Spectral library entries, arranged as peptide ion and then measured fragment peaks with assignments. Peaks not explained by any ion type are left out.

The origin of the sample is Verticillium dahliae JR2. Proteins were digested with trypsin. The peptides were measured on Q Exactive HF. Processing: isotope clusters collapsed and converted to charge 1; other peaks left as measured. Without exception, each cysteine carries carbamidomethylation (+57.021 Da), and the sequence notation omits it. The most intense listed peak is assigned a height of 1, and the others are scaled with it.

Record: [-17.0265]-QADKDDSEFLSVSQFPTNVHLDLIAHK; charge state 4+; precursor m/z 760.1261
    216.098 (0.169) <int SQ>
    284.169 (0.076) <y2>
    355.211 (0.092) <y3>
    581.376 (0.059) <y5>
    656.252 (0.076) <b6>
    670.383 (0.062) <y12-18^2>
    743.909 (0.050) <y13-18^2>
    809.473 (0.048) <y7>
    854.321 (0.048) <b8-18>
    872.327 (0.314) <b8>
    946.548 (0.193) <y8>
    1001.374 (0.066) <b9-18>
    1019.391 (0.307) <b9>
    1132.467 (0.054) <b10>
    1201.504 (0.333) <b11-18>
    1219.507 (0.108) <b11>
    1357.760 (1.000) <y12>
    1504.829 (0.372) <y13>
    1615.859 (0.163) <y14-17>
    1719.920 (0.392) <y15>
    1818.978 (0.060) <y16>
    1888.962 (0.070) <y17-17>
    1906.001 (0.123) <y17>
Reliability: 99%